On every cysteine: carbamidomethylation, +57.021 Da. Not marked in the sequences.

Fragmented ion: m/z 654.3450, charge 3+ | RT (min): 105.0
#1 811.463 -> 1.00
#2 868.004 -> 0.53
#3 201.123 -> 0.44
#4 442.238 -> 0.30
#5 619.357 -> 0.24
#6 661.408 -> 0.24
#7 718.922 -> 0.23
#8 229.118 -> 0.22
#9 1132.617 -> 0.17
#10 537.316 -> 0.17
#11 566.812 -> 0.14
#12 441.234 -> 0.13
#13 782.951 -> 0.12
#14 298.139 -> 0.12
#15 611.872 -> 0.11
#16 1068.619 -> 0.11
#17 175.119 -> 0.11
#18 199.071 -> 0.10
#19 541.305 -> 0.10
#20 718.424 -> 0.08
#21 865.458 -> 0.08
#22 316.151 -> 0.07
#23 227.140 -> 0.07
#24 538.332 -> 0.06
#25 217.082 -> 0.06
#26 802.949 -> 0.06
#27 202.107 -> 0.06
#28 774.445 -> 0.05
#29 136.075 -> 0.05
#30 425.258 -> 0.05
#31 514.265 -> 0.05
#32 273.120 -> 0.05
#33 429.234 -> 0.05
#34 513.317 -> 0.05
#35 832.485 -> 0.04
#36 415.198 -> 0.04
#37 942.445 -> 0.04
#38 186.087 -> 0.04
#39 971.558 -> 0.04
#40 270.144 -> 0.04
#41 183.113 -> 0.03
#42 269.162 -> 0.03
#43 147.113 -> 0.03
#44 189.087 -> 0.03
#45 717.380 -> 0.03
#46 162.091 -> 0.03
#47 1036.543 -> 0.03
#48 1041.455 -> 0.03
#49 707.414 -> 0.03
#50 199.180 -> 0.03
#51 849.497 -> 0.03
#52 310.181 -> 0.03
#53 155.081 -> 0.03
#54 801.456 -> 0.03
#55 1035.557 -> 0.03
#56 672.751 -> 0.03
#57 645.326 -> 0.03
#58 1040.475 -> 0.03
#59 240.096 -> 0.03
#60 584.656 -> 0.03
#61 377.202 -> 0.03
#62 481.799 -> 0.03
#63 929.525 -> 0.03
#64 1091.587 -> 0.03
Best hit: (ac)-SSVLSGQQPGLM(ox)VPFSLR
Match confidence: high
Modifications: acetylation on the N-terminus and oxidation on M12
Molecular formula: C86H141N23O27S
Theoretical neutral mass: 1960.0088 Da
Mass error: +2.2 ppm
Intensity explained: 24%
Protein match: Protein transport protein Sec24A (Sec24a, Q3U2P1)
Measured neutral mass: 1960.013 Da
Residues whose order the peaks leave open: S1-S2, S5-Q8, G10-L11, P14-L17
Marked peaks: 175.119 = y1+, 189.087 = a2+, 199.071 = b2-H2O+, 217.082 = b2+, 273.120 = internal SGQ, 298.139 = b3-H2O+, 310.181 = y5++, 316.151 = b3+, 415.198 = internal PGLM(ox), 429.234 = b4+, 566.812 = y10++, 619.357 = y5+, 718.424 = y6+, 801.456 = y7-CH4SO+, 865.458 = y7+, 1035.557 = y9+, 1068.619 = y10-CH4SO+, 1132.617 = y10+

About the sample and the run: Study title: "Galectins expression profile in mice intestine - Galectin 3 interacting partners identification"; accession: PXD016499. Organism(s): Mus musculus. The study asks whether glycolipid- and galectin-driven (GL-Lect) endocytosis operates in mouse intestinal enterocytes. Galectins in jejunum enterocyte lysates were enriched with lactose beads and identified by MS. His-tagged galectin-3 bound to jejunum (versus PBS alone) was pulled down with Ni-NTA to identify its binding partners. Experimental condition: strain: C57BL/6; material: jejunum enterocytes. The protease here was trypsin. Fragmentation mode: HCD.